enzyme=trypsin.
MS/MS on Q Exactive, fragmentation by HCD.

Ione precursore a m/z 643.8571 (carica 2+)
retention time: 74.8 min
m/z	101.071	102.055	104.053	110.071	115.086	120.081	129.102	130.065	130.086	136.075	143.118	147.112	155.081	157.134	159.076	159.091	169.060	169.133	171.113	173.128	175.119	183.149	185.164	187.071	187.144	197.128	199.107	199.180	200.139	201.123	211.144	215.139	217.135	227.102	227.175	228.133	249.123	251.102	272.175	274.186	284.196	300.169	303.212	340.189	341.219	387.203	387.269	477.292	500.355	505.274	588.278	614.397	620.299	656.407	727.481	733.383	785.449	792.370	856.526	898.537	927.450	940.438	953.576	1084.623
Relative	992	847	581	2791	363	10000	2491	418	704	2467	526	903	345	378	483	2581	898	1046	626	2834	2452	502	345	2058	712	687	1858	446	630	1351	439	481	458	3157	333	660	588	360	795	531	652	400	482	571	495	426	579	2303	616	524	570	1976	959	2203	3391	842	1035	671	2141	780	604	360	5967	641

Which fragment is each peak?
y1 +R (175.119), y2 +V (274.186), y3 +L (387.269), y4 +L (500.355), y5 +N (614.397), y6 +I (727.481), y7 +E (856.526), y8 +P (953.576), y8 2+ (477.292), b2 +EG (187.071), b2-H2O (169.060), a1 (102.055), a2 (159.076), int(PE-CO) (199.107), int(LL-CO) (199.180), int(IN-CO) (200.139), int(PE) (227.102), int(LL) (227.175), int(IN) (228.133), int(PEI) (340.189), int(INL) (341.219), imm(F) (120.081)

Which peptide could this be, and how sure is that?
EGFPEINLLVR
Certainty: secure, 99%

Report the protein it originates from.
FACT complex subunit spt16 (dre4, Q8IRG6), residues 99 to 109.

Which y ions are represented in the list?
y1, y2, y3, y4, y5, y6, y7 and y8.

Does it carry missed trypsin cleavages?
Count: 0.